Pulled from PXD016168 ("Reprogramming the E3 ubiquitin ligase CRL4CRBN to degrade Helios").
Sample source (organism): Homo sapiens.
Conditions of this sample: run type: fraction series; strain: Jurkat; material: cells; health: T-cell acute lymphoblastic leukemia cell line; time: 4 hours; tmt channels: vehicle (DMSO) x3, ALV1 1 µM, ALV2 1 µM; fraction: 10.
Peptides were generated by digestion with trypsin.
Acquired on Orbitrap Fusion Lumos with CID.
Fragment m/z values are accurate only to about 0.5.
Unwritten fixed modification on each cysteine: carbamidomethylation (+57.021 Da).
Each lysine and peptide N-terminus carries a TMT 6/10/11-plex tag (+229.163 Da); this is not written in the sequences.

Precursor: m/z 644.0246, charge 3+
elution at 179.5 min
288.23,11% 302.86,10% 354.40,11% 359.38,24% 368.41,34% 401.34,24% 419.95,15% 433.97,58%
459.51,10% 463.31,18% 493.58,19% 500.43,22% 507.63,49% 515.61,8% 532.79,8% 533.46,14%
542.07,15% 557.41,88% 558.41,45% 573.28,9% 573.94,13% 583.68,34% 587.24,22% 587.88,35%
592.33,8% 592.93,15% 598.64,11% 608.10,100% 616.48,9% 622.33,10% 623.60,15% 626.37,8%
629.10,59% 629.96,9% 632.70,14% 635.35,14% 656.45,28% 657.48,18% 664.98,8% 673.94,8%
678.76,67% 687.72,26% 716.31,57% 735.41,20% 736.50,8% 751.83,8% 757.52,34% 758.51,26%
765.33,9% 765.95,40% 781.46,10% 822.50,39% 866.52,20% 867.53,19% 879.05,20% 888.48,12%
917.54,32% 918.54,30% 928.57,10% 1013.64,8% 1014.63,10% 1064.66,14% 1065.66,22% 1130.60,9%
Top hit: PHASIMFCTVGVLLR 99%
Modified residues: only the fixed ones
Chemical formula: C84[13C]4H145N22[15N]O21S2
Matched intensity: 41%
Bonds covered: 10 of 14
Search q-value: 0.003
Protein match: ATP-dependent RNA helicase A (DHX9, Q08211)
Position in protein: 482-496
Protein's organism: Homo sapiens
Fragment ions: 288.23 -> y2, 368.41 -> b5^2, 401.34 -> y3, 433.97 -> b6^2, 459.51 -> y8^2, 500.43 -> y4, 507.63 -> b7^2, 532.79 -> y9^2, 557.41 -> y5, 587.24 -> b8^2, 598.64 -> y10^2, 622.33 -> b4, 656.45 -> y6, 687.72 -> b10^2, 716.31 -> b11^2, 735.41 -> b5, 736.50 -> b5 isotope, 757.52 -> y7, 765.33 -> b12^2, 866.52 -> b6, 917.54 -> y8, 1013.64 -> b7, 1064.66 -> y9